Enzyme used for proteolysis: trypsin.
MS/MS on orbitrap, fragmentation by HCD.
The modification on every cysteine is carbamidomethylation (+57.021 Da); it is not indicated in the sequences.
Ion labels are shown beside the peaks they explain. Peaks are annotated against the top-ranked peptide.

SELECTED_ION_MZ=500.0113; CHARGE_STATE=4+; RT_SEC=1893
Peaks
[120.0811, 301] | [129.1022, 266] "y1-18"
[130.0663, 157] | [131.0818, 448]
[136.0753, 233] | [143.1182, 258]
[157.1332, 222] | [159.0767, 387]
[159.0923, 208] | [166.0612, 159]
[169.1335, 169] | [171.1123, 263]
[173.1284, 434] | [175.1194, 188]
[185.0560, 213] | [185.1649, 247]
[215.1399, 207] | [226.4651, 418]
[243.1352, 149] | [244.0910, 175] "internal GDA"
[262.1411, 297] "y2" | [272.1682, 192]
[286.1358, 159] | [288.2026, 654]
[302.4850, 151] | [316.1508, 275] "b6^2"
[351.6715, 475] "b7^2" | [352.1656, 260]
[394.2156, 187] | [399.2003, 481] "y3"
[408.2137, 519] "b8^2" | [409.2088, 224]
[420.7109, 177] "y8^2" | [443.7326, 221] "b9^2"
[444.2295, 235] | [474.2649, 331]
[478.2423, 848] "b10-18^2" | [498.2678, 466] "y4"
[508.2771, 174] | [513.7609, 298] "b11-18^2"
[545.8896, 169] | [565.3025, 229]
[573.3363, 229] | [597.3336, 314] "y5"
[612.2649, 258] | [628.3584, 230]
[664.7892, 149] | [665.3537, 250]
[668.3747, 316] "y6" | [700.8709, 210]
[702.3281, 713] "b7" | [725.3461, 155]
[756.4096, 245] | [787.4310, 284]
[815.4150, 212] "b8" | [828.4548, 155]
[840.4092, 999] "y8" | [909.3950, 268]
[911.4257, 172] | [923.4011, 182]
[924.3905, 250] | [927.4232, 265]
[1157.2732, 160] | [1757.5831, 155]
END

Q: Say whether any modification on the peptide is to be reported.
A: No.

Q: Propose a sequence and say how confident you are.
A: VHAHADAIASALGDAVVHDK
Confidence: confident, 99%

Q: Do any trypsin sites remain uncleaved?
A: There are none.

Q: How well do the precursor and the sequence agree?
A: The calculated m/z comes out at 500.0104, for an error of +1.7 ppm.

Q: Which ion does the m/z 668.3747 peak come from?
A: The ion observed at m/z 668.3747 is y6. It represents the last 6 residues (AVVHDK), charge 1+.

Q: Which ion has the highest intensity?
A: Peak at m/z 840.4092, assigned y8: the last 8 residues (GDAVVHDK), charge 1+.